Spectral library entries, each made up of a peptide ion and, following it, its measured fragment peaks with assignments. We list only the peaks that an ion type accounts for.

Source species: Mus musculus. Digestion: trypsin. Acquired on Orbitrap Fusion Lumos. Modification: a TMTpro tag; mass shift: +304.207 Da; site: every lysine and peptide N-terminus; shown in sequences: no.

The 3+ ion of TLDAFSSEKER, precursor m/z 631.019
(120.080, 313) imm. F
(175.118, 670) y1
(305.213, 588) cleaved tag
(368.735, 182) y3++
(406.259, 329) b1
(634.371, 631) b3
(705.407, 427) b4
(794.434, 240) b9++
(952.532, 223) y5
(1039.562, 392) y6
(1186.632, 174) y7
(1257.671, 999) y8
(1372.697, 434) y9
Match confidence: firm, 99%